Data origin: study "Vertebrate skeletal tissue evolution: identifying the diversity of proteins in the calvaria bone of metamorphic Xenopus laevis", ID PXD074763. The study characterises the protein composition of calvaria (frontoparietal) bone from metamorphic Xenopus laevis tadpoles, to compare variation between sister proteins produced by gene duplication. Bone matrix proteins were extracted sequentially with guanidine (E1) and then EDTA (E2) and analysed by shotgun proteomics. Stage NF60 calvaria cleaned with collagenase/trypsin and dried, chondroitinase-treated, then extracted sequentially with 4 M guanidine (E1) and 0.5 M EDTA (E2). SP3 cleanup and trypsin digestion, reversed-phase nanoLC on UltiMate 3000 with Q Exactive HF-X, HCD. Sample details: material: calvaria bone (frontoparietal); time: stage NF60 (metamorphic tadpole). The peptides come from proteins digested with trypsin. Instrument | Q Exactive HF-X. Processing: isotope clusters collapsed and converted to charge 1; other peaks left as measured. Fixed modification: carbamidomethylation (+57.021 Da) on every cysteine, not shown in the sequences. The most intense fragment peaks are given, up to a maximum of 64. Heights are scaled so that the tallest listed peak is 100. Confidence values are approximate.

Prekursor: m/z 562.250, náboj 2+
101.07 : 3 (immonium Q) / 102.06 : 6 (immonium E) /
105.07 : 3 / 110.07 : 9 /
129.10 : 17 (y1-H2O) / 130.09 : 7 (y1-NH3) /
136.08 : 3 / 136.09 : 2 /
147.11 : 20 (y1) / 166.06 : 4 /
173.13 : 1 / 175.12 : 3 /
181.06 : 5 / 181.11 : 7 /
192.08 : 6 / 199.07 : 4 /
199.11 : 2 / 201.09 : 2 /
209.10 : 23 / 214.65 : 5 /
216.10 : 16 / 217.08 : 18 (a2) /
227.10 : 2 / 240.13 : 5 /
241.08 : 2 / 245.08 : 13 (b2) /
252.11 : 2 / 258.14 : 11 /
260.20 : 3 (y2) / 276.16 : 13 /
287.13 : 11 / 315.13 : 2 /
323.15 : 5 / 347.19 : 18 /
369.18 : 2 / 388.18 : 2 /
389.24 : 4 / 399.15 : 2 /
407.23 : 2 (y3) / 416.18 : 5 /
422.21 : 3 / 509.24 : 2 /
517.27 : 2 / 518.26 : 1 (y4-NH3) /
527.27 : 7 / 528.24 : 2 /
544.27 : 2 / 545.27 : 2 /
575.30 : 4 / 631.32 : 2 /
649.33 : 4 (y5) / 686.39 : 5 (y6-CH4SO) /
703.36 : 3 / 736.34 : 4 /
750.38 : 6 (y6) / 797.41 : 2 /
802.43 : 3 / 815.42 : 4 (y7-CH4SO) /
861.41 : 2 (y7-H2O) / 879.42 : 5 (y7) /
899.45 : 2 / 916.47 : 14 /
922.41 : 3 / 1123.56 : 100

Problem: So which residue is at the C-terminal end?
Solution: Lysine (K).

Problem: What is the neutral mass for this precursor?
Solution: M = (m/z − 1.00728) × 2 = 1122.485 Da.

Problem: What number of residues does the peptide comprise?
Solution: The peptide has 9 residues.

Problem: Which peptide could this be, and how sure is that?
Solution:
  DEETNQM(ox)LK [99%]

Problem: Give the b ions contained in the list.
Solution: b2.